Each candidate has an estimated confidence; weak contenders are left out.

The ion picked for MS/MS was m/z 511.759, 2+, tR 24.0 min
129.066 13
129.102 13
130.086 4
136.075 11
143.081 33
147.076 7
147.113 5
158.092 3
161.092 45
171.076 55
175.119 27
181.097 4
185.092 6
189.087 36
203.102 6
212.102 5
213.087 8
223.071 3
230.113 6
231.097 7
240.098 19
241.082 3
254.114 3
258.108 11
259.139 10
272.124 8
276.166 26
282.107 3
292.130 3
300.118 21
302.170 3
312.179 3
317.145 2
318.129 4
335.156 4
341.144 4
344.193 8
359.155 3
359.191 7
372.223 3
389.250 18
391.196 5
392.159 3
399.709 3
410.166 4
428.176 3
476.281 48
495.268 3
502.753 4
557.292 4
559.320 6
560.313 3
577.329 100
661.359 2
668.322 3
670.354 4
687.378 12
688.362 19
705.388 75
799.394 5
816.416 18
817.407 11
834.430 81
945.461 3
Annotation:
m/z 175.119: y1
m/z 276.166: y2
m/z 389.250: y3
m/z 476.281: y4
m/z 577.329: y5
m/z 705.388: y6
m/z 834.430: y7
m/z 189.087: b2
m/z 318.129: b3
m/z 158.092: y1-NH3
m/z 259.139: y2-NH3
m/z 372.223: y3-NH3
m/z 559.320: y5-H2O
m/z 687.378: y6-H2O
m/z 688.362: y6-NH3
m/z 344.193: y6-H2O^2
m/z 816.416: y7-H2O
m/z 817.407: y7-NH3
m/z 171.076: b2-H2O
m/z 300.118: b3-H2O
m/z 428.176: b4-H2O
m/z 161.092: a2
m/z 502.753: precursor-H2O^2
m/z 203.102: int(TE-CO)
m/z 212.102: int(QT-H2O)
m/z 213.087: int(TE-H2O)
m/z 230.113: int(QT)
m/z 231.097: int(TE)
m/z 240.098: int(EQ-H2O)
m/z 258.108: int(EQ)
m/z 302.170: int(TSL)
m/z 317.145: int(QTS)
m/z 341.144: int(TEQ-H2O)
m/z 359.155: int(TEQ)
Best candidate: STEQTSLTR
ID confidence: 99%
Modified residues: none
Chemical formula: C40H71N13O18
Cleavages seen: 7 of 8
Order taken from the database: S1-T2

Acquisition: In terms of species, the sample is from Marchantia polymorpha. Proteolytic enzyme: trypsin. The fragmentation method was HCD, and the measurements were made on Orbitrap Exploris 480.